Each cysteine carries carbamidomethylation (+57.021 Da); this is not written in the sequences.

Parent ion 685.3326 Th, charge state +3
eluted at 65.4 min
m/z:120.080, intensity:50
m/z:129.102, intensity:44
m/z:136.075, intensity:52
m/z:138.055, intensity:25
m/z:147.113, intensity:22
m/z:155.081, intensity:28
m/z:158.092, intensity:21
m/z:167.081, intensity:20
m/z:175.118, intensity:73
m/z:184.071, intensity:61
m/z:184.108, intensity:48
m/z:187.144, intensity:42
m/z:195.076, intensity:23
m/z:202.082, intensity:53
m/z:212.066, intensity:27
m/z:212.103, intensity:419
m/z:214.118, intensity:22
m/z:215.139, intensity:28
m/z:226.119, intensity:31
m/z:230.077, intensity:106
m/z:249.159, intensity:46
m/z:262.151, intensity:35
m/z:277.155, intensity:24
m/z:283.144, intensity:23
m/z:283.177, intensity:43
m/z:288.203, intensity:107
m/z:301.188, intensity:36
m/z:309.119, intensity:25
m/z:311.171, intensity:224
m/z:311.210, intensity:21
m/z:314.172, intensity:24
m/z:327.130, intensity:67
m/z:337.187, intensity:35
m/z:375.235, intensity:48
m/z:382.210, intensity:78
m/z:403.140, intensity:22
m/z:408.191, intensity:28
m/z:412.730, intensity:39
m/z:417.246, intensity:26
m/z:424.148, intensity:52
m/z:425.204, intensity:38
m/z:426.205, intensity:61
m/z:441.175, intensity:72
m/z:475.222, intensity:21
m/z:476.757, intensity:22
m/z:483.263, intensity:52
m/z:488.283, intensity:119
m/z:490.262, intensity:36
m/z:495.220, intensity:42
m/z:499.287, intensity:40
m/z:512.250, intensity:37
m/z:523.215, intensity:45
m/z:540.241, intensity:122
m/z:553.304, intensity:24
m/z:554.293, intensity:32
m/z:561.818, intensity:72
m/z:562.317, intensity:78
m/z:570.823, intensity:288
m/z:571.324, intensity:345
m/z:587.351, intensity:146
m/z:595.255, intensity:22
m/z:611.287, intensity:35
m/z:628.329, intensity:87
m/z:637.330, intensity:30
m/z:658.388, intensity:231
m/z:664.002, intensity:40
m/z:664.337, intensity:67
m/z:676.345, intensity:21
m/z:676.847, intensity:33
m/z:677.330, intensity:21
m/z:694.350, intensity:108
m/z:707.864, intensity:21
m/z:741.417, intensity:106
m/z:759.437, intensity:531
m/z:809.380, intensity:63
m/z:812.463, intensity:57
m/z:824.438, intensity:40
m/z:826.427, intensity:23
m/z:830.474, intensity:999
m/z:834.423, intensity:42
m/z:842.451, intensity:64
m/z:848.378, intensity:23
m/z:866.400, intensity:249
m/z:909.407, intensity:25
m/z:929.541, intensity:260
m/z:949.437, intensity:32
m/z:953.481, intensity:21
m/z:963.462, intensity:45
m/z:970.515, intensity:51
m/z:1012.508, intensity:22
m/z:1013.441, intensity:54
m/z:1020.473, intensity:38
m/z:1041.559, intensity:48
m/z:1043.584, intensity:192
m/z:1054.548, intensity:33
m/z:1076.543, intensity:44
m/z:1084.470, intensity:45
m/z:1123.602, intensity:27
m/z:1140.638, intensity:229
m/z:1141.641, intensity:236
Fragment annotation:
175.12	y1 +R
262.15	y2 +S
375.24	y3 +I
490.26	y4 +D
637.33	y5 +F
694.35	y6 +G
809.38	y7 +N(+0.98)
866.40	y8 +G
1013.44	y9 +M(+15.99)
1084.47	y10 +A
499.29	b5
628.33	b6 +E
741.42	b7 +I
842.45	b8 +T
970.52	b9 +Q
1041.56	b10 +A
158.09	y1-17
676.35	y6-18
677.33	y6-17
949.44	y9-64
1020.47	y10-64
283.14	b3-18
382.21	b4-18
412.73	b8-18^2+
953.48	b9-17
476.76	b9-18^2+
664.00	precursor-64^3+
120.08	imm F
664.34	precursor-64^3+ isotope
Candidate: KGDVVEITQAM(+15.99)GN(+0.98)GFDISR (prob. 99%)
Precursor error: -1.3 ppm
Explained intensity: 20%
Cleavages seen: 14 of 18
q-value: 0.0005
Protein: FAD-binding FR-type domain-containing protein (KIW84_065957, A0A9D5AAH0)
Location: 147-165
Species: Pisum sativum
Neutral mass: 2052.976 Da

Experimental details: The analysed material came from Lathyrus oleraceus. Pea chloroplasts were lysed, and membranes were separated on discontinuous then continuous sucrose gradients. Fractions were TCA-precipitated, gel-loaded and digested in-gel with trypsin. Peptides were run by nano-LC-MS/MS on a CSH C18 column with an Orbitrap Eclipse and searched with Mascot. Enzyme used for proteolysis: trypsin. The mass spectrometer used for acquisition was Orbitrap Eclipse.